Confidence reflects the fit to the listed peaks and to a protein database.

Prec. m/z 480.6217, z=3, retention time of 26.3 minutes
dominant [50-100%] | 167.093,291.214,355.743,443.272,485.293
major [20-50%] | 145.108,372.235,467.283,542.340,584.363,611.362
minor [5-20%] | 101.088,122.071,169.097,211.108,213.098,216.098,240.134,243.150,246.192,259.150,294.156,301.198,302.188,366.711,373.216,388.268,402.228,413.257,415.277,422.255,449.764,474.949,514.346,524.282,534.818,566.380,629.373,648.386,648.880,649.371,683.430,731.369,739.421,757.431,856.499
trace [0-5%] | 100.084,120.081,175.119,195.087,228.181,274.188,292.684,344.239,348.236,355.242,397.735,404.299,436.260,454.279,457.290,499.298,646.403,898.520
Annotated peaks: whole tag 145.108, int(SQ) 216.098, y2^2+ 243.150, b1 259.150, y1-17 274.188, y1 291.214, y3^2+ 292.684, int(VH[Carbamidomethyl]) 294.156, a2 344.239, b2 372.235, y5-17^2+ 397.735, a3 415.277, b3 443.272, y6^2+ 449.764, y2-18 467.283, precursor-17^3+ 474.949, y2 485.293, y7^2+ 499.298, a4 514.346, y8^2+ 534.818, b4 542.340, y3 584.363, b5-18 611.362, b5 629.373, y4 683.430, b6-18 739.421, b6 757.431, b7 856.499, y6 898.520
Candidate: [iTRAQ4plex]-NLAVSQVVH[Carbamidomethyl]K[iTRAQ4plex]
Estimated confidence: good, 90%
Competing matches: none in contention
Formula: C58[13C]6H110N18[15N]2O17 | Monoisotopic mass: 1438.8500 Da | Precursor error: -4.7 ppm | Intensity explained: 63% | Bonds covered: 9 of 9 | Protein match: Alpha-1-antichymotrypsin (SERPINA3, P01011) | Organism: Homo sapiens | Observed mass: 1438.843 Da

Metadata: Organism(s): Homo sapiens. Sample conditions: material: brain vessel tissue; groups in itraq mix: control and three intracranial aneurysm subgroups (pooled). Proteolysis: trypsin. The peptide ions were fragmented by HCD; the mass spectrometer was LTQ Orbitrap.